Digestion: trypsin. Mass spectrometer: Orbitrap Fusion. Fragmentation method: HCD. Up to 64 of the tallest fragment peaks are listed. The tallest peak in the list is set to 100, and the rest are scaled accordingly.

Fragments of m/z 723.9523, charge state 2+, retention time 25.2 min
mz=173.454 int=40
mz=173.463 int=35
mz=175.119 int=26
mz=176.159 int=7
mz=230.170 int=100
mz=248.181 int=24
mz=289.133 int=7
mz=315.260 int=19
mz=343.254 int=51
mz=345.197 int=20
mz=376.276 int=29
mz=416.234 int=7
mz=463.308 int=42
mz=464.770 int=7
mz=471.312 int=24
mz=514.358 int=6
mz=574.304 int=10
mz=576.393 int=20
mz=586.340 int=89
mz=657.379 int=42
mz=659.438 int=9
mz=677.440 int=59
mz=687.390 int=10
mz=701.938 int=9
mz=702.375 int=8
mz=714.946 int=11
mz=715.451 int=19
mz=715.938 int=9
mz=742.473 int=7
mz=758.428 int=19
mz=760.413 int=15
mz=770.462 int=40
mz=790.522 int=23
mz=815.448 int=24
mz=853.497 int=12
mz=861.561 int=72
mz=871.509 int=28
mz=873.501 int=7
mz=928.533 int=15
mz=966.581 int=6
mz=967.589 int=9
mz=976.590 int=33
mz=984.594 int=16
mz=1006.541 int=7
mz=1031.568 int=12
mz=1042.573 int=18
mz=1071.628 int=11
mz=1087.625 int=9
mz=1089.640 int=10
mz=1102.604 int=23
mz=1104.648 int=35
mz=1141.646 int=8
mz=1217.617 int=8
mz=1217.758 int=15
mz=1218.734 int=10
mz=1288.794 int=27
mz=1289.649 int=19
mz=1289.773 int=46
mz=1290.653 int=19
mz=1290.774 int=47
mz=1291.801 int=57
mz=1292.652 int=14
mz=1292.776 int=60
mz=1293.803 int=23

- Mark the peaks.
  376.276 y1 | 463.308 y2 | 576.393 y3 | 677.440 y4 | 790.522 y5 | 861.561 y6 | 976.590 y7 | 1104.648 y8 | 343.254 b1 | 471.312 b2 | 586.340 b3 | 657.379 b4 | 770.462 b5 | 871.509 b6 | 984.594 b7 | 1071.628 b8 | 1087.625 y8-NH3 | 853.497 b6-H2O | 966.581 b7-H2O | 315.260 a1 | 714.946 parent-H2O²⁺ | 230.170 cleaved tag

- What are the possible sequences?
  (tmt)-LQDAITISK(tmt)
Assignment confidence: 99%